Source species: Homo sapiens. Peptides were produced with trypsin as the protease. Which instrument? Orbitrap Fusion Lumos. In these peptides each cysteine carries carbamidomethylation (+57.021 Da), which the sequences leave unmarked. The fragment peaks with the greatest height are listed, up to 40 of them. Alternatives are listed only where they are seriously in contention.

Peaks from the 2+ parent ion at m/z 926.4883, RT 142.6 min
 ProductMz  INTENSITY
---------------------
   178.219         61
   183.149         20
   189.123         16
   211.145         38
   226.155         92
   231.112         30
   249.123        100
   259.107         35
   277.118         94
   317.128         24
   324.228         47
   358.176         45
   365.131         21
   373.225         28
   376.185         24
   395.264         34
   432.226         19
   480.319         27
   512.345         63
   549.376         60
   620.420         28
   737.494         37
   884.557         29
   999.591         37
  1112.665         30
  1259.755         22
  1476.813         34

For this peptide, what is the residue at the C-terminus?
The residue is valine (V).

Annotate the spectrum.
y2 +AV at 189.123, y5 +PLI at 512.345, y7 +PK at 737.494, y8 +F at 884.557, y9 +D at 999.591, y10 +I at 1112.665, y11 +F at 1259.755, y13 +GC at 1476.813, b2 +EF at 277.118, b3 +V at 376.185, b2-H2O at 259.107, b3-H2O at 358.176, a2 at 249.123, internal PL-CO at 183.149, internal PL at 211.145, internal PK at 226.155, internal VGC at 317.128, internal PLI at 324.228, internal FPK at 373.225, internal PLIA at 395.264, internal PKPLI at 549.376

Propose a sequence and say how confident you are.
EFVGCFIDFPKPLIAV - very strong

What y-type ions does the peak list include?
y2, y5, y7, y8, y9, y10, y11 and y13.

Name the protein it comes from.
Enoyl-CoA delta isomerase 2 (ECI2, O75521), residues 226 to 241.

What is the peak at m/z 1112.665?
The signal at m/z 1112.665 is annotated y10: the last 10 residues (IDFPKPLIAV), charge 1+.